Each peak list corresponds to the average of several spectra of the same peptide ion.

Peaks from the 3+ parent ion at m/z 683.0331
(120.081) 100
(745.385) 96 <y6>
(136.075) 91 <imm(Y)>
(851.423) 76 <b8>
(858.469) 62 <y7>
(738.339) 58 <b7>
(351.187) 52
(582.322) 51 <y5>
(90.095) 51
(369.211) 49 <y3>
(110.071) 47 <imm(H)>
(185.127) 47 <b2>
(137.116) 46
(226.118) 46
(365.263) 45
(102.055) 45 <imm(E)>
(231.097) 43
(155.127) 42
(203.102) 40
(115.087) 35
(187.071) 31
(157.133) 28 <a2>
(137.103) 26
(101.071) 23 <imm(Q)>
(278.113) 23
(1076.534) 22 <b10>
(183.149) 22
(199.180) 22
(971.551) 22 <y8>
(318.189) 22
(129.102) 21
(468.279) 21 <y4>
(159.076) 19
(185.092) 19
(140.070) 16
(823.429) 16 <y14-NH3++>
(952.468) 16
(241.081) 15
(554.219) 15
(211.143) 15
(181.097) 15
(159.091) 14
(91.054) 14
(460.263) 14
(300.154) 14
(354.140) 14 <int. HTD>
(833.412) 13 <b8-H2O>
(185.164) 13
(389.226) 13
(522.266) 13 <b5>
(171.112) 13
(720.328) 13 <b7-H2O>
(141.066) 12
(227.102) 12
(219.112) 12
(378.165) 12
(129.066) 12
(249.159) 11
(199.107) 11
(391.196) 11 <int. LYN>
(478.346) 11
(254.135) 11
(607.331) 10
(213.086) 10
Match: AIAEHTDLPQILYNVPSR[Label:13C(6)15N(4)]
Chance of being right: 0.99
Modified residues: a heavy SILAC label on R18
Formula: C85[13C]6H145N21[15N]4O28
Monoisotopic mass: 2046.0774 Da
Matched intensity: 45%
Bonds covered: 10 of 17
Protein: 4-hydroxy-tetrahydrodipicolinate synthase (dapA, P0A6L2)
Taxon: Escherichia coli

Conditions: Derived from Escherichia coli. Fragmentation | HCD.